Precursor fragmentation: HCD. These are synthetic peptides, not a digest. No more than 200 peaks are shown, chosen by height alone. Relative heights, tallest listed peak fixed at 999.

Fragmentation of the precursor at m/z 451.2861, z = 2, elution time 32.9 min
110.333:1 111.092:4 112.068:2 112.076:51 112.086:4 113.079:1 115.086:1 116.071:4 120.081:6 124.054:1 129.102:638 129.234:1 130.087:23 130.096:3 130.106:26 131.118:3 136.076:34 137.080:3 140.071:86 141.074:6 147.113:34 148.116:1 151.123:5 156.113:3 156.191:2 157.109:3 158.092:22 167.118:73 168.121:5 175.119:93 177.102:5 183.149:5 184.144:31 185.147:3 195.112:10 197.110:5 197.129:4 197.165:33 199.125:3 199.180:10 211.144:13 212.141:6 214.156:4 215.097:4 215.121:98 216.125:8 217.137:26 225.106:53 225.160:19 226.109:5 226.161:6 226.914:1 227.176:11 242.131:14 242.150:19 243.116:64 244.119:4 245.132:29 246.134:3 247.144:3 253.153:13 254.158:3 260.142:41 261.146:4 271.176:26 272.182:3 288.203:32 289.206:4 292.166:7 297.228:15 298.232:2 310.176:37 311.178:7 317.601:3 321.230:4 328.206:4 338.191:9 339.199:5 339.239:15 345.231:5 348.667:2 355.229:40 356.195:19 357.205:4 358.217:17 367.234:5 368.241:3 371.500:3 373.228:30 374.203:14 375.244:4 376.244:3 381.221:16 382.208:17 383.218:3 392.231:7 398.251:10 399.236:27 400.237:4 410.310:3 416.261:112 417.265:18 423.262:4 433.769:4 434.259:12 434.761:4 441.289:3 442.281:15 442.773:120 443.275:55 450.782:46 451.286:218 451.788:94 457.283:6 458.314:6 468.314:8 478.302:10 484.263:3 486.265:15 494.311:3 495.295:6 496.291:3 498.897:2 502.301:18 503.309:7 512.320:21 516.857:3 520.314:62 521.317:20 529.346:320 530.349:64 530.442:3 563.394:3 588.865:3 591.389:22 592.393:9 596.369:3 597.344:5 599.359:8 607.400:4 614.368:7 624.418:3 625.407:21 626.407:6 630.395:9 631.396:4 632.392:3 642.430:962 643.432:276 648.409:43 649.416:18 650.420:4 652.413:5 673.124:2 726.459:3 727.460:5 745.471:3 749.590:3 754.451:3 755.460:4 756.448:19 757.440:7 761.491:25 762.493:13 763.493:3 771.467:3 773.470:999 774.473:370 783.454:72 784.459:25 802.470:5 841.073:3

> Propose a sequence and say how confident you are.
1. KMLLQLR (confidence 99%)

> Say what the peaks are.
y1 175.119, y2 288.203, y3 416.261, y4 529.346, y5 642.430, y6 773.470, b2 260.142, b3 373.228, b5 614.368, b6 727.460, y1-H2O 157.109, y1-NH3 158.092, y2-NH3 271.176, y3-H2O 398.251, y3-NH3 399.236, y4-NH3 512.320, y5-NH3 625.407, y6-NH3 756.448, b2-H2O 242.131, b2-NH3 243.116, b5-NH3 597.344, b6-H2O++ 355.229, a3 345.231, prec-H2O++ 442.281, prec-NH3++ 442.773, prec++ 451.286, int(LL-CO) 199.180, int(LQ-CO) 214.156, int(ML-CO) 217.137, int(LL) 227.176, int(LQ) 242.150, int(ML) 245.132, int(MLL) 358.217, int(LLQL) 468.314, imm. R-NH3 112.086, b2-NH3 isotope 244.119, int(ML) isotope 246.134, b2 isotope 261.146, y2-NH3 isotope 272.182, y2 isotope 289.206, y3-NH3 isotope 400.237, y3 isotope 417.265, prec-NH3++ isotope 443.275, prec++ isotope 451.788, y4 isotope 530.349, y5-NH3 isotope 626.407, y5 isotope 643.432, y6 isotope 774.473

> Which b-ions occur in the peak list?
b2, b3, b5 and b6.